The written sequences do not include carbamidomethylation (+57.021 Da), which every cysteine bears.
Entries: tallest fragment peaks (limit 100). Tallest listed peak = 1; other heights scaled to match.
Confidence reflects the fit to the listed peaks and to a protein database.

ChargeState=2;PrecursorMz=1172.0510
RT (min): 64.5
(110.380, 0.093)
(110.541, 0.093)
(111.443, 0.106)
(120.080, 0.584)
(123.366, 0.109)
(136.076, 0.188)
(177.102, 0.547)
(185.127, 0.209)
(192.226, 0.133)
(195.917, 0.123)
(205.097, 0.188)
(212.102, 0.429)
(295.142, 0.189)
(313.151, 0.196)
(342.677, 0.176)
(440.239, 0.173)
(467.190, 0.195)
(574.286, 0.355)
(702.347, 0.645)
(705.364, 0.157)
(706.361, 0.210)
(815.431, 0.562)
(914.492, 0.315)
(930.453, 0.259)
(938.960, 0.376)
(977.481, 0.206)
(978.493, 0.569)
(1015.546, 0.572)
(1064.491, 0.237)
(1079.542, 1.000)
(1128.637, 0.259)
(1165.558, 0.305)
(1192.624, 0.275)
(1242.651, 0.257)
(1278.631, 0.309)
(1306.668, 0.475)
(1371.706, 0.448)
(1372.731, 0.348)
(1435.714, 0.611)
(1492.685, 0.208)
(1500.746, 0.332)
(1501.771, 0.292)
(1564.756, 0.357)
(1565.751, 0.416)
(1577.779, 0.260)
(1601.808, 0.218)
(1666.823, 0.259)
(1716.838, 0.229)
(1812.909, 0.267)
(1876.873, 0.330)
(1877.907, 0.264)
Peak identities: [(1079.542, "y(8)"), (702.347, "y(5)"), (1435.714, "y(11)"), (120.080, "imm F"), (1015.546, "y(8)-CH4SO"), (978.493, "y(7)"), (815.431, "y(6)"), (177.102, "a(2)"), (1306.668, "y(10)"), (1371.706, "y(11)-CH4SO"), (212.102, "int(PN)"), (1565.751, "y(12)+i"), (938.960, "y(15)^2"), (1564.756, "y(12)"), (574.286, "y(4)"), (1500.746, "y(12)-CH4SO"), (914.492, "y(7)-CH4SO"), (1192.624, "y(9)"), (1812.909, "y(15)-CH4SO"), (1601.808, "y(13)-CH4SO"), (185.127, "y(1)"), (313.151, "int(PNT)"), (467.190, "b(4)"), (295.142, "int(FF)"), (136.076, "imm Y"), (205.097, "b(2)")]
Possible identities:
1. GFFDPNTEENLTYLQLM(ox)ER(+10) (almost certain, 99%)
Calculated mass: 2342.0764 Da | Share of listed intensity explained: 66% | Bonds covered: 12 of 18 | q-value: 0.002 | Protein match: Plectin (PLEC, Q15149) | Species: Homo sapiens | Measured neutral mass: 2342.087 Da | Order taken from the database: G1-F2, F3-D4, P5-T7, L16-E18

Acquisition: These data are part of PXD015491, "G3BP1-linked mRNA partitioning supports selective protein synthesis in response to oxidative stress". Sample source (organism): Homo sapiens. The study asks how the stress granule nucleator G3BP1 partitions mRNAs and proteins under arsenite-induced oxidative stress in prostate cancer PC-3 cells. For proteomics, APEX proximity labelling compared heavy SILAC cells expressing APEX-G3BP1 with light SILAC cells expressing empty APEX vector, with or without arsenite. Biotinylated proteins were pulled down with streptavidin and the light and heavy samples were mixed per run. Proteins were proteolysed with trypsin. The fragmentation method was HCD, and the measurements were made on Orbitrap Fusion Lumos.